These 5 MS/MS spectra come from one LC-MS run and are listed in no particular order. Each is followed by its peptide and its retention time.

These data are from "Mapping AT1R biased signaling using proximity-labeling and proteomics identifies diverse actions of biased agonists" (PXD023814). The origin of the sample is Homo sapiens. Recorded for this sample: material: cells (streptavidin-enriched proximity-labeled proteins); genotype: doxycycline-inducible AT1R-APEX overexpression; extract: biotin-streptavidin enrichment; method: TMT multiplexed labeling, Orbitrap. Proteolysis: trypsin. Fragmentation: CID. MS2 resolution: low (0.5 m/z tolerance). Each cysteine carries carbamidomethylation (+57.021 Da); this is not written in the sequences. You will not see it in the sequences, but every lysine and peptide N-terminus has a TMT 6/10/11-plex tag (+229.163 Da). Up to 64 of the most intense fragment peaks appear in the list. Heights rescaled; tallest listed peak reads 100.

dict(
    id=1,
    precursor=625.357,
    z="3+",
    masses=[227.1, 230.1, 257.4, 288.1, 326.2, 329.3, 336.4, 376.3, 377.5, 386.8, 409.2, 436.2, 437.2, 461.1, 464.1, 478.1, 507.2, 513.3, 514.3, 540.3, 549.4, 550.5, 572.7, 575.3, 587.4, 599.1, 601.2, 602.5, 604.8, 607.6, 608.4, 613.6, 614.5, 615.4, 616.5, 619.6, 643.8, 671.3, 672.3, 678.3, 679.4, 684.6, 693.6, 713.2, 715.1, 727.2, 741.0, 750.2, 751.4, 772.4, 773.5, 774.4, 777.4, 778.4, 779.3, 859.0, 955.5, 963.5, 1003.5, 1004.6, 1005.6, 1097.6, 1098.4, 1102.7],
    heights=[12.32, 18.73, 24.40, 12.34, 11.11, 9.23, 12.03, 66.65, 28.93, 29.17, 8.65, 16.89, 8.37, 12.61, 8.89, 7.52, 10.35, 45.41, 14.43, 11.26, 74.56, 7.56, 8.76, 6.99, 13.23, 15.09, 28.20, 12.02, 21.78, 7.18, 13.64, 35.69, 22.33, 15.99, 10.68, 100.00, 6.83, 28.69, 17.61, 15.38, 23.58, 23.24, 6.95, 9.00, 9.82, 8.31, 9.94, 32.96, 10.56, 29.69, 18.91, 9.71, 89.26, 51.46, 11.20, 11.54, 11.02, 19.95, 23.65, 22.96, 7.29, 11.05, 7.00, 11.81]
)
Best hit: VWYVPEVTGTHK
Confidence: near certain, 99%
Peak identities:
257.4 y2(2+)
329.3 b1
336.4 y4(2+)
376.3 y1
386.8 y5(2+)
436.2 y6(2+)
513.3 y2
514.3 y2 13C
549.4 y8(2+)
599.1 y9(2+)
602.5 b8(2+)
619.6 p-H2O(3+)
671.3 y4
678.3 b3
741.0 b11-H2O(2+)
750.2 b11(2+)
772.4 y5
777.4 b4
778.4 b4 13C
1003.5 b6
1097.6 y8
1102.7 b7
tR = 42.9 min

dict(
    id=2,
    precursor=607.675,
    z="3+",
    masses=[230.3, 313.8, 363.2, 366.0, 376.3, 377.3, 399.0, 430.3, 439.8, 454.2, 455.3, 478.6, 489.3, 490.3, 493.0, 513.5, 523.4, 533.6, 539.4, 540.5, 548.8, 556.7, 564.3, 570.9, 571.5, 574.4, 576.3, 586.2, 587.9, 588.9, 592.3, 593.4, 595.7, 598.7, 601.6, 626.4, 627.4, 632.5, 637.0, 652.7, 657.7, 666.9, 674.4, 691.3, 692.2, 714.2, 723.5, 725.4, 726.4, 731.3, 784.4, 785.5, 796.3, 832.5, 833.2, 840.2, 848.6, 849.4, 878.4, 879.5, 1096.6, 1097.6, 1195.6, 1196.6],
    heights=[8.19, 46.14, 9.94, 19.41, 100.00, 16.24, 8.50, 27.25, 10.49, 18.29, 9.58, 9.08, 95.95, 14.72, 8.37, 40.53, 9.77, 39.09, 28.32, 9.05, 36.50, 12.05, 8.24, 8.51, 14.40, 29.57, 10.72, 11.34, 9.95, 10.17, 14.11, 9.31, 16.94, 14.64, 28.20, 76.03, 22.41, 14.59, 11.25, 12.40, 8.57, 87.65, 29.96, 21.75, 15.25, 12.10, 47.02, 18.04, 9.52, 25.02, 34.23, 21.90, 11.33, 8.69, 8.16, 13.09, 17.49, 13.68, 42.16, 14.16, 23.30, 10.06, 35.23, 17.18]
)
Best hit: SQNDGFFAVHLK
Confidence: near certain, 99%
Peak identities:
313.8 y3(2+)
363.2 y4(2+)
376.3 y1
377.3 y1 13C
439.8 b6(2+)
489.3 y2
490.3 y2 13C
513.5 b7(2+)
548.8 b8(2+)
574.4 y8(2+)
626.4 y3
627.4 y3 13C
666.9 b10(2+)
674.4 b4
723.5 b11(2+)
725.4 y4
726.4 y4 13C
731.3 b5
878.4 b6
879.5 b6 13C
1096.6 b8
1097.6 b8 13C
1195.6 b9
1196.6 b9 13C
tR = 41.1 min

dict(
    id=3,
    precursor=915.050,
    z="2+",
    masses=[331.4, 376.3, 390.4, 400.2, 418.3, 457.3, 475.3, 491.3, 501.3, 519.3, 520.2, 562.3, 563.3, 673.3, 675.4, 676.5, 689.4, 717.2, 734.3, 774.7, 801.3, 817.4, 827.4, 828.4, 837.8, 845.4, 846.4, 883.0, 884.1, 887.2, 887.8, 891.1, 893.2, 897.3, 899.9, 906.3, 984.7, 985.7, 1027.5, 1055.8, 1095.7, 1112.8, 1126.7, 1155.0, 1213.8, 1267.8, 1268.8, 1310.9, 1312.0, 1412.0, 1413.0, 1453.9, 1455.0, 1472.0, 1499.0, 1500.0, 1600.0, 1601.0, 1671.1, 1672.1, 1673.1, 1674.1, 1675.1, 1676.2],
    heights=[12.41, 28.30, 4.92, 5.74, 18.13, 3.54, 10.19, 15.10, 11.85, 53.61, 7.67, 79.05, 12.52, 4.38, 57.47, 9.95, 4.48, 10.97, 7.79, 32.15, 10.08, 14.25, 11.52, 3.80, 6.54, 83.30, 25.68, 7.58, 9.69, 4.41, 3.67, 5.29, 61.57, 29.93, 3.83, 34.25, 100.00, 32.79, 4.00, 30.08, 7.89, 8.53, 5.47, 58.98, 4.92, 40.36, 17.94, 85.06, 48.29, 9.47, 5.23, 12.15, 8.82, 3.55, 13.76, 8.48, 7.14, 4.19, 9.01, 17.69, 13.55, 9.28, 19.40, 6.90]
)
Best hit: TSTPTQPIVIWK
Confidence: near certain, 99%
Peak identities:
331.4 b1
376.3 y1
390.4 a2
400.2 b2-H2O
418.3 b2
491.3 a3
501.3 b3-H2O
519.3 b3
520.2 b3 13C
562.3 y2
563.3 y2 13C
675.4 y3
676.5 y3 13C
689.4 a5
717.2 b5
774.7 y4
817.4 a6
827.4 b6-H2O
845.4 b6
846.4 b6 13C
887.8 y5
906.3 p-H2O(2+)
984.7 y6
985.7 y6 13C
1027.5 a8
1055.8 b8
1095.7 y7-NH3
1112.8 y7
1126.7 a9
1213.8 y8
1267.8 b10
1268.8 b10 13C
1310.9 y9
1312.0 y9 13C
1412.0 y10
1413.0 y10 13C
1453.9 b11
1455.0 b11 13C
1499.0 y11
1500.0 y11 13C
tR = 51.1 min

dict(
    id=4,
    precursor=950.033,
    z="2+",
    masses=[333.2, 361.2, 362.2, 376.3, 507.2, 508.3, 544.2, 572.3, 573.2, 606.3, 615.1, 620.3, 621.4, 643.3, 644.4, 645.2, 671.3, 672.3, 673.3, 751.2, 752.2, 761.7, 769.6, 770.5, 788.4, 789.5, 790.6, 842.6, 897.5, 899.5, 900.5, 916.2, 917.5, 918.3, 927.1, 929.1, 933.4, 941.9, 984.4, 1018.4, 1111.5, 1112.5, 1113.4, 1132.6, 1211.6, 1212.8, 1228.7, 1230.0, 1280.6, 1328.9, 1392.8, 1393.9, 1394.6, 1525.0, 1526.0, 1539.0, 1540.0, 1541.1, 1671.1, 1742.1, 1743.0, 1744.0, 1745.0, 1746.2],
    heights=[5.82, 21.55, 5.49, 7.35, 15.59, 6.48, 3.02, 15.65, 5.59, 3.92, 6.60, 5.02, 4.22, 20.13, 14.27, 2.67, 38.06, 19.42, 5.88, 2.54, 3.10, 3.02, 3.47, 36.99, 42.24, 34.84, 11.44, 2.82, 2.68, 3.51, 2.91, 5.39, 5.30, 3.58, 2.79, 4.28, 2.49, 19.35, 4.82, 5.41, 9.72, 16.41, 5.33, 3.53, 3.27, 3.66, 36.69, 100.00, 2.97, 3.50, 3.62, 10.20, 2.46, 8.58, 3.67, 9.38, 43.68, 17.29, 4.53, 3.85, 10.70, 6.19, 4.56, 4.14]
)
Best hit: MPNVPNTQPAIMK
Confidence: near certain, 99%
Peak identities:
333.2 a1
361.2 b1
362.2 b1 13C
376.3 y1
507.2 y2
508.3 y2 13C
544.2 a3
572.3 b3
573.2 b3 13C
615.1 y9(2+)
620.3 y3
643.3 a4
671.3 b4
672.3 b4 13C
751.2 b5-NH3
788.4 y5
899.5 y6-NH3
941.9 p-NH3(2+)
1111.5 b8
1211.6 y9-NH3
1228.7 y9
1392.8 b11
1539.0 y12
tR = 41.2 min

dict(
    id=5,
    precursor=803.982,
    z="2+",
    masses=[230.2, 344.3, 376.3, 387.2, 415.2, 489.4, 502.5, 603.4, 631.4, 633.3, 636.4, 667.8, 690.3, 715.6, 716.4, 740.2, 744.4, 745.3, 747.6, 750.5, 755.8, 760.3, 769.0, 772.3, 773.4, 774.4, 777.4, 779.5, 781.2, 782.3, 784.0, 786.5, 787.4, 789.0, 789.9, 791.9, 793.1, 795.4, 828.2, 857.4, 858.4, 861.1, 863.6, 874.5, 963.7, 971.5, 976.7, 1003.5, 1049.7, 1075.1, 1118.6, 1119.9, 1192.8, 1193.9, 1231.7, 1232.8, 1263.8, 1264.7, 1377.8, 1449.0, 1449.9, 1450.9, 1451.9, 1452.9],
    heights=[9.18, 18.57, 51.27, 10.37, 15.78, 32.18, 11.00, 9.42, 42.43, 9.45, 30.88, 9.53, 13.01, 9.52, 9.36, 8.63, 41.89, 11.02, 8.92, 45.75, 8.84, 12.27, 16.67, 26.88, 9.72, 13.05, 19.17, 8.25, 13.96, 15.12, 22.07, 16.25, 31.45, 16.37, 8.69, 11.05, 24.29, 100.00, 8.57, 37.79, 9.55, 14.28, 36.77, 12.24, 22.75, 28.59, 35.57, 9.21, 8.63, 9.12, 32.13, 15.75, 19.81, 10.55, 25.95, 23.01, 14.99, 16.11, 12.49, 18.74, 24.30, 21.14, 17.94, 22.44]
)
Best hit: NASELLNFIK
Confidence: near certain, 99%
Peak identities:
344.3 b1
376.3 y1
387.2 a2
415.2 b2
489.4 y2
603.4 a4
631.4 b4
636.4 y3
744.4 b5
745.3 b5 13C
750.5 y4
795.4 p-H2O(2+)
857.4 b6
858.4 b6 13C
863.6 y5
971.5 b7
976.7 y6
1118.6 b8
1192.8 y8
1193.9 y8 13C
1231.7 b9
1232.8 b9 13C
1263.8 y9
tR = 69.0 min